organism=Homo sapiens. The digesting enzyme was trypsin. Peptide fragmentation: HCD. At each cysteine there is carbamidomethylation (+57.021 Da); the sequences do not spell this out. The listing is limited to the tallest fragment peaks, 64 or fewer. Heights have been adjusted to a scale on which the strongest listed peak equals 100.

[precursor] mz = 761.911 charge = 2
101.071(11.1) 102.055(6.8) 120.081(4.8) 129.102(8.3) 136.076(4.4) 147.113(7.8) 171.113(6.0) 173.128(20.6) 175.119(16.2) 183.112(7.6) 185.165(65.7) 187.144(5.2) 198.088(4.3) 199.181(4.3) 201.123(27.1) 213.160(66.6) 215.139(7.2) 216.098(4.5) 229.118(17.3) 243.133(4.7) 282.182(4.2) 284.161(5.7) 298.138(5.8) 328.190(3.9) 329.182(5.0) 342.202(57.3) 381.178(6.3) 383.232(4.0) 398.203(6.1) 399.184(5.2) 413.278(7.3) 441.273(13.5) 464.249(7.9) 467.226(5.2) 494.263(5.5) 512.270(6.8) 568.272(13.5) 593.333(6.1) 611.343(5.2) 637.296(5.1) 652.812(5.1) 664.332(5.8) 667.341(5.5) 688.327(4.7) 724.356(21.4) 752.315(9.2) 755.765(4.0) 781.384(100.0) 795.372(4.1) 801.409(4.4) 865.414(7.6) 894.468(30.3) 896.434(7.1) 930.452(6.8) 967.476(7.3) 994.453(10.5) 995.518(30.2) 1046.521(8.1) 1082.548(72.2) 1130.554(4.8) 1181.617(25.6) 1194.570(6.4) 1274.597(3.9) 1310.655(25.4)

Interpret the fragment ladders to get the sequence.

For the precursor at m/z 761.911 in charge state 2+, the neutral mass is 1521.807 Da.

Reading the y ions from the C-terminus, with water plus a proton (19.018) as the start:
y1 175.119: +156.101 = R
y3 467.226: +292.107 = possibly E + Y (order not shown)
y4 568.272: +101.046 = T
y5 667.341: +99.069 = V
y6 724.356: +57.015 = G
y7 781.384: +57.028 = G
y8 894.468: +113.084 = L/I
y9 995.518: +101.050 = T
y10 1082.548: +87.030 = S
y11 1181.617: +99.069 = V
y12 1310.655: +129.038 = E
Gap from the last y ion to MH+: 212.16 = possibly L/I + V (order not shown)

From the N-terminus, the b series, with one proton (1.007) as its origin:
b2 213.160: +212.153 = possibly L/I + V (order not shown)
b3 342.202: +129.042 = E
b4 441.273: +99.071 = V

These singly charged ions give only part of the sequence: [gap 212.153]EVSTLGGVT[gap 292.107]R. Read L as L or I.

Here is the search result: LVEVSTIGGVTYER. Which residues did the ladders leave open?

212.153 = LV (calculated 212.152)
292.107 = YE (calculated 292.106)
Peptide mass: 1521.804 Da (calculated).

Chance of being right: 0.99
Annotation:
y7: 781.384
y10: 1082.548
b2: 213.160
a2: 185.165
b3: 342.202
y8: 894.468
y9: 995.518
int. VT: 201.123
y11: 1181.617
y12: 1310.655
y6: 724.356
int. VT-CO: 173.128
int. VE: 229.118
y1: 175.119
b4: 441.273
y4: 568.272
int. VT-H2O: 183.112
a4: 413.278
int. TI: 215.139
imm. E: 102.055
int. IG: 171.113
y5: 667.341
y3: 467.226
b6-H2O: 611.343
int. TI-CO: 187.144
int. TIGG: 329.182
imm. Y: 136.076